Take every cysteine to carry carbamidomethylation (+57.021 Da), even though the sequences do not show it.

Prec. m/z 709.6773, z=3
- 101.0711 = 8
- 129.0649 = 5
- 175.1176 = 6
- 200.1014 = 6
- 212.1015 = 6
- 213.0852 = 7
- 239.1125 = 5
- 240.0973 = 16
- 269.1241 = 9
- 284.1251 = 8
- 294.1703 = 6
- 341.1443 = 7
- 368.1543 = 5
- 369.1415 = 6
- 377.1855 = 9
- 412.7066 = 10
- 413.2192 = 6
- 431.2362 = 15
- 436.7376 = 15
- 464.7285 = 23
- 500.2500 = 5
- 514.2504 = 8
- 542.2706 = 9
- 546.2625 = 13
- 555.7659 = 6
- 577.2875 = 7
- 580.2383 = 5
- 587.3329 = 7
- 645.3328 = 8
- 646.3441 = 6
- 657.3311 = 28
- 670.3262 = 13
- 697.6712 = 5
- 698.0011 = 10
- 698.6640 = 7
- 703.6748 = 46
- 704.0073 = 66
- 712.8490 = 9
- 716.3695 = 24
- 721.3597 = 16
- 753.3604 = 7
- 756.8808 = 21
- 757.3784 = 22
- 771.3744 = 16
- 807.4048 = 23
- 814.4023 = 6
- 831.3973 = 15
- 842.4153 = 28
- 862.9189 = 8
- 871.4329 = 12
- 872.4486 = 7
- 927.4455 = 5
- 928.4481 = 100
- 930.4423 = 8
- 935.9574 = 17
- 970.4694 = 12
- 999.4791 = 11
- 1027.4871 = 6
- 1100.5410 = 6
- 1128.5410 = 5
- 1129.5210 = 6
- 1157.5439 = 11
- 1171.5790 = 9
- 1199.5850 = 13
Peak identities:
175.1176: y1
587.3329: y4
294.1703: y4^2
436.7376: y7^2
657.3311: y12^2
721.3597: y13^2
756.8808: y14^2
807.4048: y15^2
871.4329: y16^2
935.9574: y17^2
970.4694: y8-NH3
712.8490: y13-NH3^2
862.9189: y16-NH3^2
927.4455: y17-NH3^2
239.1125: b2-H2O
240.0973: b2-NH3
368.1543: b3-H2O
369.1415: b3-NH3
101.0711: a1
703.6748: parent-H2O^3
704.0073: parent-NH3^3
284.1251: internal APD
757.3784: y14^2+i
Match: QQEQTAQGTAPDAVDQQRR (99%)
Modifications: none
Calculated monoisotopic mass: 2126.0101 Da
Bond coverage: 9 of 18
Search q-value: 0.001
Protein's organism: Mus musculus
Measured neutral mass: 2126.010 Da

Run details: The sample originates from Mus musculus. Sample details: strain: HEK293T; extract: trypsin digest. Digestion of the proteins employed trypsin. MS instrument: Orbitrap Fusion Lumos.